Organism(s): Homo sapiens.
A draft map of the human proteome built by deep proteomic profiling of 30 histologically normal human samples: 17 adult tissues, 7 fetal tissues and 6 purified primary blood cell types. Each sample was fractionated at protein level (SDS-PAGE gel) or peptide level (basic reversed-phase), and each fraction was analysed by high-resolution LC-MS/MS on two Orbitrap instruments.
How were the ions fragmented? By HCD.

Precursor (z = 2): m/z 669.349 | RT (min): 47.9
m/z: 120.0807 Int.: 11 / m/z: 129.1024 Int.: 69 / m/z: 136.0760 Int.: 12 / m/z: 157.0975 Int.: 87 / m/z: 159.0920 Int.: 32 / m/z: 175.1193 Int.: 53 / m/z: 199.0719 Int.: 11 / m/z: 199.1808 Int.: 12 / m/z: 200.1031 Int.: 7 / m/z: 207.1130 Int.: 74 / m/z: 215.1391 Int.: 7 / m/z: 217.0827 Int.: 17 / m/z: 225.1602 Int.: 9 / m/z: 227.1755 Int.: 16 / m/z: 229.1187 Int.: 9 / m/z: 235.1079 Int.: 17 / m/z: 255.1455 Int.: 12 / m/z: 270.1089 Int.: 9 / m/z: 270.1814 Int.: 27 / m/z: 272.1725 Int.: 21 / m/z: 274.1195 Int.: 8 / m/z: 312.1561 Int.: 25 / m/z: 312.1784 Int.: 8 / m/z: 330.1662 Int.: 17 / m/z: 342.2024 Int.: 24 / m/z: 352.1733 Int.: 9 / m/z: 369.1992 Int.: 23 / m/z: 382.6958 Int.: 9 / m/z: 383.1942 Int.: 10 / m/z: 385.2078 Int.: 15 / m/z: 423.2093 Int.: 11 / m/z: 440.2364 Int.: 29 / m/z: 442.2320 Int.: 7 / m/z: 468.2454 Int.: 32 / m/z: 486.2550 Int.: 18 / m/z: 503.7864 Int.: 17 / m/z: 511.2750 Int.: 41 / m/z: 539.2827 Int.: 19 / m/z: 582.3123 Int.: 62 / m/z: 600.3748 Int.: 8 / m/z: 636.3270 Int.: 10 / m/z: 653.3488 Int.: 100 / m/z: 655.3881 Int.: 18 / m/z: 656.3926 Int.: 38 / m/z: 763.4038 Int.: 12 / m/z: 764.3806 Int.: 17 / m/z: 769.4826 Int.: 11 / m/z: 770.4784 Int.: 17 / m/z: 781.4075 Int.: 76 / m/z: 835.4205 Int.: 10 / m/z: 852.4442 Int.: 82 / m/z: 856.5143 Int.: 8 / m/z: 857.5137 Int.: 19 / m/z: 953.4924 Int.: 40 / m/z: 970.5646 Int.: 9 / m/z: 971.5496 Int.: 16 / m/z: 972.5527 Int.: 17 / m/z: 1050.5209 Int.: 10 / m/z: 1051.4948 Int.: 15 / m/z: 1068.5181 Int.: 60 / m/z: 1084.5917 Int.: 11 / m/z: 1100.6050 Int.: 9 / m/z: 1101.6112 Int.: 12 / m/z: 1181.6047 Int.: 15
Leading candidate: (+43.01)-LLDTAQAAAAGHR [very high]
Matched intensity: 67%
From protein: Lysosomal alpha-mannosidase (MAN2B1, O00754)
Observed mass: 1336.683 Da
Order taken from the database: none
Fragment annotation:
a1: 129.10
b1: 157.10
y1: 175.12
internal DT-H2O: 199.07
internal AQ: 200.10
internal DT: 217.08
internal LD: 229.12
b2: 270.18
internal LDT-H2O: 312.16
y2: 312.18
internal LDT: 330.17
y3-NH3: 352.17
y3: 369.20
y8-NH3++: 382.70
b3: 385.21
y4-NH3: 423.21
y4: 440.24
b4-H2O: 468.25
b4: 486.26
y5: 511.28
b5-H2O: 539.28
y6: 582.31
y7-NH3: 636.33
y7: 653.35
y8-NH3: 764.38
y8: 781.41
y9-NH3: 835.42
y9: 852.44
y10: 953.49
y11-NH3: 1051.49
y11: 1068.52
y12: 1181.60